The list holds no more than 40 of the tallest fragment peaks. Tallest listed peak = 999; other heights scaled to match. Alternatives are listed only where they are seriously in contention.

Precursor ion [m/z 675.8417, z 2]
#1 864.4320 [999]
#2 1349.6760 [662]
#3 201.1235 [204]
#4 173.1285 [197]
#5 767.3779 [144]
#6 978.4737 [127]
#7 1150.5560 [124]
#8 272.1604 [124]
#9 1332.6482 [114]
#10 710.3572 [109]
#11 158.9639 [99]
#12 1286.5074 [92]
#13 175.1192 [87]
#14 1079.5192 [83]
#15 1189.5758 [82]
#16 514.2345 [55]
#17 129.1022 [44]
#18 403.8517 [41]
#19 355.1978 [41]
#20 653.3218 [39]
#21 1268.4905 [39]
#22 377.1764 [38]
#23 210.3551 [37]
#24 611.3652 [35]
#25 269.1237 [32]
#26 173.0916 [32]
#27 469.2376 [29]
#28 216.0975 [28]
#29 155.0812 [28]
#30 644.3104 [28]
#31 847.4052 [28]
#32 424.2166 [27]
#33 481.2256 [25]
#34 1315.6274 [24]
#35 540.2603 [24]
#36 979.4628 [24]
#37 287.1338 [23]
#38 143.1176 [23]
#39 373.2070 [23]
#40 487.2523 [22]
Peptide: SIATNPGPVHSDR
Conf.: high
Chemical formula: C56H91N19O20; Intensity explained: 65%; Cleavages seen: 9 of 12; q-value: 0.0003; Protein: Glucose/ribitol dehydrogenase family protein (sdr-1, A0A060HH82); Protein positions: 195-207; Protein's organism: Nitrososphaera viennensis; Observed mass: 1349.669 Da; Order not fixed by the main ion series: S1-I2, P8-V9, S11-D12
Fragment matches: 155.0812 is internal-PG; 173.0916 is internal-AT; 173.1285 is a2; 175.1192 is y1; 201.1235 is b2; 216.0975 is internal-TN; 269.1237 is internal-NPG; 272.1604 is b3; 287.1338 is internal-ATN; 355.1978 is b4-H2O; 373.2070 is b4; 377.1764 is y3; 469.2376 is b5-H2O; 481.2256 is y9-NH3^2; 487.2523 is b5; 514.2345 is y4; 540.2603 is y10^2; 710.3572 is y6; 767.3779 is y7; 847.4052 is y8-NH3; 864.4320 is y8; 978.4737 is y9; 1079.5192 is y10; 1150.5560 is y11

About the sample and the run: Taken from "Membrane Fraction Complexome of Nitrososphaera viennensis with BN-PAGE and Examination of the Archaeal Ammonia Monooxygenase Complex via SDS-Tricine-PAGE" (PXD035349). Sampled organism(s): Nitrososphaera viennensis EN76. Recorded for this sample: strain: EN76; material: membrane fraction; medium: freshwater medium with ammonium chloride and pyruvate; setting: continuous bioreactor culture; extract: n-dodecyl-beta-D-maltoside solubilised membrane proteins, gel bands. Enzyme used for proteolysis: trypsin. Measured on Q Exactive HF. Peaks come from MaxQuant's processed lists, in which most multiply charged fragments are given as 1+.